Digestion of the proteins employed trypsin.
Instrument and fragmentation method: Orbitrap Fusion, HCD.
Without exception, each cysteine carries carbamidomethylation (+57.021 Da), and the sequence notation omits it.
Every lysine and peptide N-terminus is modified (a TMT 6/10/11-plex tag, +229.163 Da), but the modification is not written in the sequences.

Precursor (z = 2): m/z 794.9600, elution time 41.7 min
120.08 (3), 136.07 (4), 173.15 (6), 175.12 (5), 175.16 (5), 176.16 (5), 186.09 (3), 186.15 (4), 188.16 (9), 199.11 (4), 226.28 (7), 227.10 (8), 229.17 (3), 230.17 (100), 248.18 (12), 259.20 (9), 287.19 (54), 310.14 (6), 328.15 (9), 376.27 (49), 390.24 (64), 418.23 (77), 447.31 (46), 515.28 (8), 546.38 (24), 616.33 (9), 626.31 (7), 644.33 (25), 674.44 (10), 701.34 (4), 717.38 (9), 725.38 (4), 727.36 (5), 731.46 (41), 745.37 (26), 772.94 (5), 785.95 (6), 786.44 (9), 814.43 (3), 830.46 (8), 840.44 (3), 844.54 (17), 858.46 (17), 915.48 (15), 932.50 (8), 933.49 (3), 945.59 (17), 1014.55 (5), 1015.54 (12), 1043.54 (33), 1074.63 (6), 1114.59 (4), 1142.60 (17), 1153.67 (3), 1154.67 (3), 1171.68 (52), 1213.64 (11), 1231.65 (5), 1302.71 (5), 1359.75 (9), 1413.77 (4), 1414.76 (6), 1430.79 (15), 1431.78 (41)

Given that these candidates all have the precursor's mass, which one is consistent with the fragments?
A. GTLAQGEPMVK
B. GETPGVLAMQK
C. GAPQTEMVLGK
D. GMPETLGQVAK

Option: D; peptide: GMPETLGQVAK. Totals of matched b and y ions: 5 for A, 4 for B, 6 for C and 19 for D.

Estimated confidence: 0.99
Assignments: internal GQ at 186.09, internal PE-CO at 199.11, internal PE at 227.10, whole tag at 230.17, a(1) at 259.20, b(1) at 287.19, internal PET-H2O at 310.14, internal PET at 328.15, y(1) at 376.27, a(2) at 390.24, b(2) at 418.23, y(2) at 447.31, b(3) at 515.28, y(3) at 546.38, a(4) at 616.33, b(4)-H2O at 626.31, b(4) at 644.33, y(4) at 674.44, a(5) at 717.38, b(5)-H2O at 727.36, y(5) at 731.46, b(5) at 745.37, precursor-H2O²⁺ at 785.95, precursor-NH3²⁺ at 786.44, a(6) at 830.46, b(6)-H2O at 840.44, y(6) at 844.54, b(6) at 858.46, b(7) at 915.48, y(7) at 945.59, a(8) at 1015.54, b(8) at 1043.54, y(8) at 1074.63, b(9) at 1142.60, y(9)-H2O at 1153.67, y(9)-NH3 at 1154.67, y(9) at 1171.68, b(10) at 1213.64